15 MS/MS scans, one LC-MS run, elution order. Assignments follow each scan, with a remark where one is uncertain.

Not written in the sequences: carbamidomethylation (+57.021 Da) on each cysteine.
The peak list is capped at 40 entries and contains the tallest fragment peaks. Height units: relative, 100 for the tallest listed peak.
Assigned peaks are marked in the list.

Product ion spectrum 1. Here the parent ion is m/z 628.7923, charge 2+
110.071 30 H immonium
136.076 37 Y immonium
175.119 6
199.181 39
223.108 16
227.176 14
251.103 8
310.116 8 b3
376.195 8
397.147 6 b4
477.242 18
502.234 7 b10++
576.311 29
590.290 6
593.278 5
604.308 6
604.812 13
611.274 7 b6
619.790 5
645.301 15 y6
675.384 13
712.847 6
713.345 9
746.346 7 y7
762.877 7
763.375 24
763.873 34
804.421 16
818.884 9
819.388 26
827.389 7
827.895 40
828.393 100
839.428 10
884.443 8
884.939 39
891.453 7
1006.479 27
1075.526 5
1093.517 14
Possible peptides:
* GDHSLTPGTHYA at M+1 (85%)
Matched intensity: 17%
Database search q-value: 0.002
Protein: Calcium release-activated calcium channel protein 1 (Orai1, Q8BWG9)
Precursor neutral mass: 1255.570 Da (M+1 peak)
Stretches of unproven order: G1-H3, P7-H10, Y11-A12

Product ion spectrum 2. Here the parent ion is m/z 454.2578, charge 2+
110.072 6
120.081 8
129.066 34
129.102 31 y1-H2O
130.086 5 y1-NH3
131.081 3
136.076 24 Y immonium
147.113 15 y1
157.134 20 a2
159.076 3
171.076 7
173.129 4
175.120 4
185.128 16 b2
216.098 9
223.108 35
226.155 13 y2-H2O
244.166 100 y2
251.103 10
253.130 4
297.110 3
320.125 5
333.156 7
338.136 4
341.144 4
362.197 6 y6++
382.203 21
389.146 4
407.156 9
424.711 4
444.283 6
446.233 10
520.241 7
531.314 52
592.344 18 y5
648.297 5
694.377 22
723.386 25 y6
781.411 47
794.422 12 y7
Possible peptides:
* LAMGYKPK (99%)
Error: +1.5 ppm
Matched intensity: 46%
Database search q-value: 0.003
Protein: Trifunctional enzyme subunit beta, mitochondrial (Hadhb, Q99JY0)
Precursor neutral mass: 906.501 Da
Stretches of unproven order: G4-K6

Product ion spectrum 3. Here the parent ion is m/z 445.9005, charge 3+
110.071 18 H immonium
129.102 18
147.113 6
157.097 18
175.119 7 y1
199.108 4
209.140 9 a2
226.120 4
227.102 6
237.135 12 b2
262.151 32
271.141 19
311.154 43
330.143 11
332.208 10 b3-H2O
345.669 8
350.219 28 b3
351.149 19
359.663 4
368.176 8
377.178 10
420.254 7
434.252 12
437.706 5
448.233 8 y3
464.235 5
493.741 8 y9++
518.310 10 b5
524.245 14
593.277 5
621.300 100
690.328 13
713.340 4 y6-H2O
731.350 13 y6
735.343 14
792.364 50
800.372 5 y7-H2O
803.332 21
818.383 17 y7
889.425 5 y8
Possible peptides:
* HVLPASET[Dehydrated]ACLR (65%)
* HVLPASE[Dehydrated]TACLR (20%)
Protein: Protein canopy homolog 4 (Cnpy4, Q8BQ47)
Precursor neutral mass: 1334.680 Da

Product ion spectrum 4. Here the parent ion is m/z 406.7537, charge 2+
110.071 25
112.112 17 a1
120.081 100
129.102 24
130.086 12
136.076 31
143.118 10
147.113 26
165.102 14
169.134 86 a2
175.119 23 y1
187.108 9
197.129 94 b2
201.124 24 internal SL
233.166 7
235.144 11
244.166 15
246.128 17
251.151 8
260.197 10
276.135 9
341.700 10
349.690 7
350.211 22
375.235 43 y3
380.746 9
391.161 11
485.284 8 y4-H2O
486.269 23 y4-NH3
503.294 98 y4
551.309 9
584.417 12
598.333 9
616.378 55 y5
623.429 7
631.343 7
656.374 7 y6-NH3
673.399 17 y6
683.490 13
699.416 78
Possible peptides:
* [Delta:H(2)C(2)]-LGLQSLR (85%)
Error: +1.5 ppm
Matched intensity: 49%
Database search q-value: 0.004
Protein: ADP-ribosylation factor 4 (Arf4, P61750)
Precursor neutral mass: 811.493 Da
Stretches of unproven order: S5-L6

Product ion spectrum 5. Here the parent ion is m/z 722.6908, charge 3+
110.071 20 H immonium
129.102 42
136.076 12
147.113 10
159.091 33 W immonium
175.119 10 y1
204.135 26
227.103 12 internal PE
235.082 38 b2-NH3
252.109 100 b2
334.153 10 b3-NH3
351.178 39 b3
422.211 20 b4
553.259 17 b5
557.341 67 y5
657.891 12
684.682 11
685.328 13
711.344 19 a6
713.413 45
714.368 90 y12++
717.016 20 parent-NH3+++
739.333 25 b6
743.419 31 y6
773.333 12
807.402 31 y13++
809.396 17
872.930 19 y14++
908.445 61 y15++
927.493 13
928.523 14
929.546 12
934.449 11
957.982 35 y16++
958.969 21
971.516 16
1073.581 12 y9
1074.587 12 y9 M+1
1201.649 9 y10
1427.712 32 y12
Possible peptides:
* NHVAMWPEQSDKWPVSVR (99%)
Error: +1.4 ppm
Matched intensity: 73%
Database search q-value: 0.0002
Protein: Leucine--tRNA ligase, cytoplasmic (Lars1, Q8BMJ2)
Precursor neutral mass: 2165.051 Da
Stretches of unproven order: N1-H2, P7-E8, S10-K12, P14-V17

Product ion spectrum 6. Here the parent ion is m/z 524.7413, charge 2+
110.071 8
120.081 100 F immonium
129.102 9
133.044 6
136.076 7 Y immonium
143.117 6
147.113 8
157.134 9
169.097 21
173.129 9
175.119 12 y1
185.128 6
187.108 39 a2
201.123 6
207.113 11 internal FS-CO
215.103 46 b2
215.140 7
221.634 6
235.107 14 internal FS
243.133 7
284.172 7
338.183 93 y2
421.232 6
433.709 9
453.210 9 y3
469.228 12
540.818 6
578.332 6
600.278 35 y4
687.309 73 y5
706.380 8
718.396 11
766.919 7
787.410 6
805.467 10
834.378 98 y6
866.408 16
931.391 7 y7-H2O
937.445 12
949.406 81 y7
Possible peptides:
* VDFSFDYR (99%)
Error: +1.8 ppm
Matched intensity: 74%
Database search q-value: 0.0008
Protein: Protein disulfide-isomerase A4 (Pdia4, P08003)
Precursor neutral mass: 1047.468 Da
Stretches of unproven order: none

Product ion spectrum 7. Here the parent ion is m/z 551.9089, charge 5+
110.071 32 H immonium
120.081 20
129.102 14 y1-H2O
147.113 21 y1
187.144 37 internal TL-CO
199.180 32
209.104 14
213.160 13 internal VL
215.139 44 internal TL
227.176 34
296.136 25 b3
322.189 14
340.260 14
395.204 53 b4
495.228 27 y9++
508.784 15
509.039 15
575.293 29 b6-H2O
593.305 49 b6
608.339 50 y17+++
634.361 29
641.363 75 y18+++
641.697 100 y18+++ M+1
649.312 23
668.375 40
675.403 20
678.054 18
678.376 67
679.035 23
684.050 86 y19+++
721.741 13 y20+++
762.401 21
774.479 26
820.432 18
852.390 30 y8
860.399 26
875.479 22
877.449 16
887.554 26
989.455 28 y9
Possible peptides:
* ASHVPTLQVLRPGLVVVHTEDGTTTK (90%)
Error: +1.9 ppm
Matched intensity: 57%
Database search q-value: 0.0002
Protein: ATP synthase F(1) complex subunit delta, mitochondrial (Atp5f1d, Q9D3D9)
Precursor neutral mass: 2754.508 Da
Stretches of unproven order: A1-H3, P5-T6, L10-V17, T19-T25

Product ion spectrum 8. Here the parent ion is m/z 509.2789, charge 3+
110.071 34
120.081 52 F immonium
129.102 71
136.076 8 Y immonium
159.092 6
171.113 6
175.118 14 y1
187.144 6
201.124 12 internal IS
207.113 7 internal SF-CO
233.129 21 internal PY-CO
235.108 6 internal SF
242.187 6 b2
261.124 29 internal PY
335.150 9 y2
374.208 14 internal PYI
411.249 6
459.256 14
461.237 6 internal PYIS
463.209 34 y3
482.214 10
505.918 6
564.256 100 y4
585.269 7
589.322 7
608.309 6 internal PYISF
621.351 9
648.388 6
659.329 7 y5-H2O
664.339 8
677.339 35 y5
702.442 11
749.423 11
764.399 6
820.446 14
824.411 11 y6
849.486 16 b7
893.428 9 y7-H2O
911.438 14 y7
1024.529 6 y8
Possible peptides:
* LKPYISFLTQCR (99%)
Error: +1.7 ppm
Matched intensity: 64%
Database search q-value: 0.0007
Protein: Translation initiation factor eIF2B subunit delta (Eif2b4, Q61749)
Precursor neutral mass: 1524.815 Da
Stretches of unproven order: L1-K2, P3-Y4

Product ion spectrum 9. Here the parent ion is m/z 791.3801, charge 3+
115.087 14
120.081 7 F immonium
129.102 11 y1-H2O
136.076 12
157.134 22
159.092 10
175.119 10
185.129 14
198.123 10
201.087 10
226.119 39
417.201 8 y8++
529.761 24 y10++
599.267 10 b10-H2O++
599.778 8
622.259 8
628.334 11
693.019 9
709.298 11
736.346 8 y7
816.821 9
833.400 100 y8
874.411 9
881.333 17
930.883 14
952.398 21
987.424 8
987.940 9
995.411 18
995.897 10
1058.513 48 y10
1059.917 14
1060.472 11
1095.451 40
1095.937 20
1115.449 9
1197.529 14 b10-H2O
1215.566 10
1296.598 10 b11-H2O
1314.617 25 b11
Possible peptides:
* EN[Deamidated]FCNIHVSLVPQPSSTGEQK (35%)
* ENFCN[Deamidated]IHVSLVPQPSSTGEQK (20%)
Precursor neutral mass: 2371.118 Da

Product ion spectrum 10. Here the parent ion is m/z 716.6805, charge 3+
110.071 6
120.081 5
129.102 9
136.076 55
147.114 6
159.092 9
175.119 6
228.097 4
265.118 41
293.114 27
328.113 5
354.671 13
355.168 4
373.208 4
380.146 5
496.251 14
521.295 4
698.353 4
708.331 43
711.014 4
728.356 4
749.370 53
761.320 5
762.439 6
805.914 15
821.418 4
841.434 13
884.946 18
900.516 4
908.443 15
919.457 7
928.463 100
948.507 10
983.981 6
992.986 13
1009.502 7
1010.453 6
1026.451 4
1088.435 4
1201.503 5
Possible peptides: unidentified
Precursor neutral mass: 2147.020 Da

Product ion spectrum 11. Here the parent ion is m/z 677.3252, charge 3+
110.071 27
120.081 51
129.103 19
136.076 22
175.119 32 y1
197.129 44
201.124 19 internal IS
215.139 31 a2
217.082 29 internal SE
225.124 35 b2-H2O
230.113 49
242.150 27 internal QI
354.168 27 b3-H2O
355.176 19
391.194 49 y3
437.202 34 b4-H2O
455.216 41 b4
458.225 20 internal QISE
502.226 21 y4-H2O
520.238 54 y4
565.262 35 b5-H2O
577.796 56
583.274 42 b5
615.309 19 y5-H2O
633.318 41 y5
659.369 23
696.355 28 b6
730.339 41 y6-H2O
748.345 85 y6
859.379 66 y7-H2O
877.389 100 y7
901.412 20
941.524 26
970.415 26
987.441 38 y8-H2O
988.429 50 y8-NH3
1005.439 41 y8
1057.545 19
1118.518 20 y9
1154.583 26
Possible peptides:
* ELET[Dehydrated]QISELQEDLESER (60%)
* E[Dehydrated]LETQISELQEDLESER (15%)
* ELE[Dehydrated]TQISELQEDLESER (15%)
Protein: Myosin-9 (Myh9, Q8VDD5)
Precursor neutral mass: 2028.954 Da

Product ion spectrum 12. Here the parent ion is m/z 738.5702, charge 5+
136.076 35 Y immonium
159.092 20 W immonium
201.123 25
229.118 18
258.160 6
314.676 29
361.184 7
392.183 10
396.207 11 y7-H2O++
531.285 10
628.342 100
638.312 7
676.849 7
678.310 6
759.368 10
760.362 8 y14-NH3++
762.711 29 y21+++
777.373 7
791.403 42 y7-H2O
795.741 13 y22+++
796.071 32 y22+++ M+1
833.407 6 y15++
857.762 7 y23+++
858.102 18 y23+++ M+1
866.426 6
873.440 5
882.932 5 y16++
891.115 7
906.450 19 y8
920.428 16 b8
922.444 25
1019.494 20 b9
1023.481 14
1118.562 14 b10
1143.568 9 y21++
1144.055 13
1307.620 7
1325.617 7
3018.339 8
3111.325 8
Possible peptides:
* INSAHYYAVVWVN[Deamidated]GIHVVEHEGGHLPFEADISK (75%)
Precursor neutral mass: 3687.815 Da

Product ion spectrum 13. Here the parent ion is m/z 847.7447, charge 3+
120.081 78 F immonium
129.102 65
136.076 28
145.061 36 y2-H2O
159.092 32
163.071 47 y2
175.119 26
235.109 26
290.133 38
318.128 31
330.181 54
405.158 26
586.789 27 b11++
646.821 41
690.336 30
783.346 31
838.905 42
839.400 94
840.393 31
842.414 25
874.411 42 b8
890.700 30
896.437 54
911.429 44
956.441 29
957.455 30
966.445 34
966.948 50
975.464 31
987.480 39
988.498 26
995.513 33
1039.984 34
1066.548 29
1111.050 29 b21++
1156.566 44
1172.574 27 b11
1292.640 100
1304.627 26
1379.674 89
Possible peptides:
* KLADQCTGLQGFLVFHSFGGGTGSG (60%)
Precursor neutral mass: 2540.212 Da

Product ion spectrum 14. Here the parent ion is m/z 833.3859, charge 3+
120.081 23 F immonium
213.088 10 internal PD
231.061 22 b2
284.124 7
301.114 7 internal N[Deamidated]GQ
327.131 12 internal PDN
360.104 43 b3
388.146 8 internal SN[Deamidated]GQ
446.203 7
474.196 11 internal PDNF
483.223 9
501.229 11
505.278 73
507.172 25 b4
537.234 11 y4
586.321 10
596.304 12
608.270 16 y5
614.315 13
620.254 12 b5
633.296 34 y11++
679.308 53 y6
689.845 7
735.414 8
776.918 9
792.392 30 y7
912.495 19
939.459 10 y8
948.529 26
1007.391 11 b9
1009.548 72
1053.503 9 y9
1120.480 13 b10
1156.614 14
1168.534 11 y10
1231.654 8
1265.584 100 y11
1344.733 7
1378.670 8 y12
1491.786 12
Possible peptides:
* DDEFLSN[Deamidated]GQLLPDNFIAACTEK (95%)
Error: +1.6 ppm
Matched intensity: 60%
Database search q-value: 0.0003
Protein: S-formylglutathione hydrolase (Esd, Q9R0P3)
Precursor neutral mass: 2497.136 Da
Stretches of unproven order: S6-Q9, C19-K22

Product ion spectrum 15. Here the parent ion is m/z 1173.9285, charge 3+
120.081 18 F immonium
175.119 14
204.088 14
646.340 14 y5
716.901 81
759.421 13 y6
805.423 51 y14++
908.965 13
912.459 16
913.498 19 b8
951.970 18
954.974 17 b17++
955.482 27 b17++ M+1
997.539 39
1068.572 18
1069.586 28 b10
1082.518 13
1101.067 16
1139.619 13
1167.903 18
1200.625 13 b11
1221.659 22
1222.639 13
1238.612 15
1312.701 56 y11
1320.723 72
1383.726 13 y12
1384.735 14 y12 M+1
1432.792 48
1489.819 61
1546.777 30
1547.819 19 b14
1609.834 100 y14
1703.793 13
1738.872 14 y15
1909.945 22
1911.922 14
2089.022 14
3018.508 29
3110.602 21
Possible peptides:
* KAEKDELVGVMIFSTMEPEAPDLDLIEIEQK at M+2 (90%)
Matched intensity: 39%
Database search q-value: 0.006
Protein: Sorting nexin-9 (Snx9, Q91VH2)
Precursor neutral mass: 3518.764 Da (M+2 peak)
Stretches of unproven order: K1-V8, G9-V10, I12-S14, T15-M16, P18-E19, P21-L25, E27-K31

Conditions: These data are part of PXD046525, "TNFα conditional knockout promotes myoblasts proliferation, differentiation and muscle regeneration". Derived from Mus musculus. Sample conditions: material: primary myoblasts; genotype: floxed control (Tnf flox); time: 2 days differentiation; extract: cytoplasmic protein fraction. Protease: trypsin. Precursors were fragmented using HCD; instrument: Orbitrap Exploris 480.